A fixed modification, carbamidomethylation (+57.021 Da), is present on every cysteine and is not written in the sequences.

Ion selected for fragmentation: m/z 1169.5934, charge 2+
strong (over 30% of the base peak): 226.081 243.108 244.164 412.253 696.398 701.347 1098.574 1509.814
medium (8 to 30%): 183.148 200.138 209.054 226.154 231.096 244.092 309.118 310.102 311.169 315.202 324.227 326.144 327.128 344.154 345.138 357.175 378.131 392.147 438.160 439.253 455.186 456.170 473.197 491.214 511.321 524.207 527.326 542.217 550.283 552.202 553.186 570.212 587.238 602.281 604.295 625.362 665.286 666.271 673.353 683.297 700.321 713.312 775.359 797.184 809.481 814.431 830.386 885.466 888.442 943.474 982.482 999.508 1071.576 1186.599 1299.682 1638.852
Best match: NQTENIEPLLDM(diox)VIANVPAPK
Estimated probability: 90%
PTMs: dioxidation on M12
Elemental formula: C101H168N26O35S
Calculated monoisotopic mass: 2337.1886 Da
Error: -7.0 ppm
Explained intensity: 71%
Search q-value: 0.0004
Source protein: Large ribosomal subunit assembly factor BipA (bipA, A5FA32)
Location: 177-197
Taxon: Flavobacterium johnsoniae
Neutral mass: 2337.172 Da
Labelled peaks: b(2)-NH3+ 226.081, y(2)-H2O+ 226.154, internal TE 231.096, b(2)+ 243.108, internal EN 244.092, y(2)+ 244.164, internal NVP 311.169, y(3)+ 315.202, internal PLL 324.227, b(3)-H2O+ 326.144, b(3)-NH3+ 327.128, b(3)+ 344.154, internal TEN 345.138, internal ENI 357.175, internal DM(diox)V 378.131, internal LDM(diox) 392.147, y(4)+ 412.253, internal PLLD 439.253, b(4)-H2O+ 455.186, b(4)-NH3+ 456.170, b(4)+ 473.197, internal LDM(diox)V 491.214, y(5)+ 511.321, b(5)-NH3+ 570.212, b(5)+ 587.238, internal PLLDM(diox) 602.281, y(6)+ 625.362, b(6)-NH3+ 683.297, y(7)+ 696.398, b(6)+ 700.321, internal PLLDM(diox)V 701.347, y(8)+ 809.481, y(10)+ 1071.576, y(11)+ 1186.599, y(12)+ 1299.682, y(14)+ 1509.814, y(15)+ 1638.852

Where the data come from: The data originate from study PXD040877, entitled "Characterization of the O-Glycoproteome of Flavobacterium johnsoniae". Sample: Flavobacterium johnsoniae UW101. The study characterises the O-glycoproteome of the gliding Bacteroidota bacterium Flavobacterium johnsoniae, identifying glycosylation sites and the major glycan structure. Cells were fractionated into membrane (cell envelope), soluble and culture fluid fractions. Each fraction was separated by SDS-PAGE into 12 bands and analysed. Sample details: strain: UW101; material: soluble fraction; extract: SDS-PAGE gel bands, trypsin digest. The digest was prepared with trypsin. Spectrometer: Orbitrap Fusion Lumos.